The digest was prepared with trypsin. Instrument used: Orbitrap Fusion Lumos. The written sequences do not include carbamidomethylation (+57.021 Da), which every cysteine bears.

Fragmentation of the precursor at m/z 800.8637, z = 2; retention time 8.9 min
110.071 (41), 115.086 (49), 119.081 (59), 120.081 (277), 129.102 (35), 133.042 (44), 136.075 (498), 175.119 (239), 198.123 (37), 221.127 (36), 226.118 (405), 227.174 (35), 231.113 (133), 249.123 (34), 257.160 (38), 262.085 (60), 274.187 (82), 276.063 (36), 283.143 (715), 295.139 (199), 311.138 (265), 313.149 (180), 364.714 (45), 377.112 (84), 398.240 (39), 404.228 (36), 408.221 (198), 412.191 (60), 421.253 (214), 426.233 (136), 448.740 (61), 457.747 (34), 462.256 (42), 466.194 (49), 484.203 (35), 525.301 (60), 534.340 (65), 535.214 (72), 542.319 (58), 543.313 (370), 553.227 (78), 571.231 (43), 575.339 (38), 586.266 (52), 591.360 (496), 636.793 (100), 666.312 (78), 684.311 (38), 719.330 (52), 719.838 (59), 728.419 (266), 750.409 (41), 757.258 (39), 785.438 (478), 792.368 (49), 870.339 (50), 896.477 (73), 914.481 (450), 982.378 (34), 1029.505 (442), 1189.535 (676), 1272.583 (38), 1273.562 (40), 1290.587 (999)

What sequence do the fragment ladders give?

Precursor at m/z 800.8637 and 2+, hence neutral mass 1599.713 Da.

y ions: C-terminus first, starting mass water plus a proton (19.018):
y1 175.119: +156.101 = R
y2 274.187: +99.068 = V
y3 421.253: +147.066 = F
y4 534.340: +113.087 = L/I
y5 591.360: +57.020 = G
y6 728.419: +137.059 = H
y7 785.438: +57.019 = G
y8 914.481: +129.043 = E
y9 1029.505: +115.024 = D
y10 1189.535: +160.030 = C(+57.02)
y11 1290.587: +101.052 = T
MH+ - last y ion: 310.13 = a gap (could be F + Y, in either order)

b ladder (N-terminus first), start = proton (1.007):
b2 311.138: +310.131 = a gap (could be F + Y, in either order)
b3 412.191: +101.053 = T

That gives [310.131]TCDEGHGLFVR; these steps do not settle the rest. L = Leu or Ile.

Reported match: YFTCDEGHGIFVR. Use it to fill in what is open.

- YF: calculated 310.132, observed 310.131
Its calculated mass is 1599.714 Da, and the precursor gives 1599.713.

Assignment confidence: 0.99
Peak identities:
  110.071 imm H
  120.081 imm F
  133.042 imm C(cam)
  136.075 imm Y
  175.119 y1
  221.127 internal FT-CO
  231.113 internal FT-H2O
  249.123 internal FT
  257.160 y2-NH3
  262.085 internal TC
  274.187 y2
  276.063 internal CD
  283.143 a2
  311.138 b2
  364.714 y6²⁺
  377.112 internal TCD
  404.228 y3-NH3
  412.191 b3
  421.253 y3
  448.740 y8-H2O²⁺
  457.747 y8²⁺
  534.340 y4
  586.266 y10-H2O²⁺
  591.360 y5
  636.793 y11-H2O²⁺
  719.330 y12²⁺
  719.838 y12²⁺ iso1
  728.419 y6
  785.438 y7
  896.477 y8-H2O
  914.481 y8
  1029.505 y9
  1189.535 y10
  1272.583 y11-H2O
  1273.562 y11-NH3
  1290.587 y11